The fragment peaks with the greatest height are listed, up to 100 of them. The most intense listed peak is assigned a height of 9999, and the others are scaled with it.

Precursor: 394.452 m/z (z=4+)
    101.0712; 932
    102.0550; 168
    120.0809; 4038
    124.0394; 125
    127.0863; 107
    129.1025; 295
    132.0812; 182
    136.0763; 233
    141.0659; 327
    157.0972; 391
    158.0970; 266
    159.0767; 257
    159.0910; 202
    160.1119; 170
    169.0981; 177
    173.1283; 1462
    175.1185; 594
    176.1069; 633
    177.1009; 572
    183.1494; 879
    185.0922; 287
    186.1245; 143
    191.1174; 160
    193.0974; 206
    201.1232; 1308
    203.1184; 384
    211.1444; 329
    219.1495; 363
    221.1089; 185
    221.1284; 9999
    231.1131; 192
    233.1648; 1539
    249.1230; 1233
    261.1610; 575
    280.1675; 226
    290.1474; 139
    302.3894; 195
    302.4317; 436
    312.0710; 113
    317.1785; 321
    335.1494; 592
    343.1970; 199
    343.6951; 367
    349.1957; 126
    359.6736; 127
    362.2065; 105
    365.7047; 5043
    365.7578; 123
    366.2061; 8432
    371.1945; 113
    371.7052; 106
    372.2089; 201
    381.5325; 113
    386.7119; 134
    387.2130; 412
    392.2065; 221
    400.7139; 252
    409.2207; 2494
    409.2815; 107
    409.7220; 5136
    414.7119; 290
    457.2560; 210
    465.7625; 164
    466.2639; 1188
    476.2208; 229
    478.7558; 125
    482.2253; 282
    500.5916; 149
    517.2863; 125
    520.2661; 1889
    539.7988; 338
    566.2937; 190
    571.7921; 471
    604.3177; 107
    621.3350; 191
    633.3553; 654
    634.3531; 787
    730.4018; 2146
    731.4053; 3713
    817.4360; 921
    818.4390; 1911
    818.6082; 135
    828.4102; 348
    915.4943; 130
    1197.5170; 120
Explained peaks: 102.0550 (imm. E) | 120.0809 (imm. F) | 159.0767 (a2+) | 159.0910 (imm. W) | 175.1185 (y1+) | 290.1474 (y2+) | 371.1945 (y5++) | 381.5325 (y8+++) | 414.7119 (y6++) | 476.2208 (y3+) | 478.7558 (y7++) | 571.7921 (y8++) | 604.3177 (y4+) | 621.3350 (y9++) | 828.4102 (y6+)
Candidate peptides:
1. GEFVWKSHKWDR: 90%
PTMs: none
Theoretical neutral mass: 1573.7790 Da
Cleavages seen: 9 of 11
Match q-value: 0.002
From protein: Hemopexin (HPX, P02790)
Residues: 72-83
Taxon: Homo sapiens
Observed mass: 1573.779 Da

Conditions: The sample under study is from Homo sapiens. The study profiles the synovial fluid proteome of patients with late-stage knee osteoarthritis (arthroplasty), early knee osteoarthritis (arthroscopy for degenerative meniscal tear) and deceased controls without knee osteoarthritis. It examines differential expression and protein co-expression across the groups. Samples were measured mainly by data-independent acquisition, with some data-dependent runs. Conditions of this sample: material: synovial fluid; clinical group: knee osteoarthritis. Enzyme: trypsin. Measured on Q Exactive HF-X (HCD).